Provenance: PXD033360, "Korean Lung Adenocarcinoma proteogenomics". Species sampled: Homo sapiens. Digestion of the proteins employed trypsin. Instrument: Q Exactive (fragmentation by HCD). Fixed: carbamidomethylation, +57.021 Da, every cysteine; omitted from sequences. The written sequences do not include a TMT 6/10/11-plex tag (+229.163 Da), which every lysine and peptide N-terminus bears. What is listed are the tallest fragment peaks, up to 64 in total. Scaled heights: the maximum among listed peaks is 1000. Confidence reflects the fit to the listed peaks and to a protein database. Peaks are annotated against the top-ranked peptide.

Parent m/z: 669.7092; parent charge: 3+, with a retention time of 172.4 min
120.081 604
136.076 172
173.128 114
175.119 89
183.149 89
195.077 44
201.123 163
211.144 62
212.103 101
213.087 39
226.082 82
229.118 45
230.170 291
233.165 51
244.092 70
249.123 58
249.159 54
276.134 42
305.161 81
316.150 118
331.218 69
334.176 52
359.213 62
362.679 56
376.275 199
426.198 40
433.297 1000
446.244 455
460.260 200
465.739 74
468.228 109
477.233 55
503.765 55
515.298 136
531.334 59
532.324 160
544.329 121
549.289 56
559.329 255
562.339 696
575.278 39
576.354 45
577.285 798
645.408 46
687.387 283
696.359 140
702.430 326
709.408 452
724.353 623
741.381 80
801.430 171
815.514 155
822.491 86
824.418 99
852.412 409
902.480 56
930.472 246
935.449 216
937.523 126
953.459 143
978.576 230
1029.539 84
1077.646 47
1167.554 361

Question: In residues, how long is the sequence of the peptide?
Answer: Residue count: 15.

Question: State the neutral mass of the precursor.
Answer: In daltons, 2006.106, from (m/z − 1.00728) × 3.

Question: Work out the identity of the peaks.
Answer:
  175.119 y1 +R
  532.324 y4 +PIF
  645.408 y5 +L
  702.430 y6 +G
  815.514 y7 +L
  978.576 y8 +Y
  1077.646 y9 +V
  359.213 b1 +E
  460.260 b2 +T
  559.329 b3 +V
  687.387 b4 +Q
  801.430 b5 +N
  930.472 b6 +E
  1029.539 b7 +V
  305.161 y2-NH3
  515.298 y4-NH3
  331.218 a1
  531.334 a3
  902.480 a6
  334.176 internal-YLG
  120.081 immonium F
  136.076 immonium Y
  230.170 cleaved tag

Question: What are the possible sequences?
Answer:
* ETVQNEVYLGLPIFR | 0.99

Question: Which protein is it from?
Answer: Splicing factor YJU2 (YJU2, Q9BW85), residues 61 to 75.

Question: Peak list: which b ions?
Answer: b1, b2, b3, b4, b5, b6 and b7.

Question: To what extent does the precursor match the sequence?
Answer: Compared with the calculated m/z (669.7086), the error amounts to +0.9 ppm.

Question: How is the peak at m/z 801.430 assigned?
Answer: At m/z 801.430: b5, corresponding to the first 5 residues (ETVQN), charge 1+.